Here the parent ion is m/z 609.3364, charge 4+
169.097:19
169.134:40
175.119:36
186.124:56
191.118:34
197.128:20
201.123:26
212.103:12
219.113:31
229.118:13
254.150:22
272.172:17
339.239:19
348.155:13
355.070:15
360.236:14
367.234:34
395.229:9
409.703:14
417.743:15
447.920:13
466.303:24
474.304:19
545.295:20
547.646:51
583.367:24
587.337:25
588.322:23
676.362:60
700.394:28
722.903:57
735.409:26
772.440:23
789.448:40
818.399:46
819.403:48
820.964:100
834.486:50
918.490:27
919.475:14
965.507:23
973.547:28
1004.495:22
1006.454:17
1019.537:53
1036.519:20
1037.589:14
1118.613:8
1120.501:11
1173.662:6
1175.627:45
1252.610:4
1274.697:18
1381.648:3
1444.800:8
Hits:
1. IRPLEGPAMAGPASITTDGAKKPR (highly likely)
Molecular formula: C105H180N32O32S | Monoisotopic mass: 2433.3162 Da | Intensity explained: 18% | Backbone bonds with an ion: 7 of 23 | From protein: Proline-rich protein 12 (Prr12, E9PYL2) | Residues: 1169-1192 | Species: Mus musculus | Observed mass: 2433.316 Da | Order taken from the database: I1-A8, A10-G11, P12-A13, S14-I15, T16-K22
Labelled peaks: {"y1": 175.119, "y2": 272.172, "y9": 973.547, "y11": 1173.662, "y11^2": 587.337, "y13^3": 447.920, "y15^2": 735.409, "b8": 834.486, "b8^2": 417.743, "b10-NH3": 1019.537}
Likely co-fragmented peptide: GKPVGLVGVTELSDAQKK (3+), giving b2 186.124, y4 474.304, y6 676.362, y7 789.448, y8 918.490, y10 1118.613, y11 1175.627, y12 1274.697, y14 1444.800

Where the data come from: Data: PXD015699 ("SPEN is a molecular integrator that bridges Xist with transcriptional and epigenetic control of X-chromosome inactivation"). The origin of the sample is Mus musculus. Sample details: material: nuclear extract; extract: GFP-trap immunoprecipitate. enzyme=trypsin. Precursors were fragmented using HCD; instrument: Q Exactive HF-X.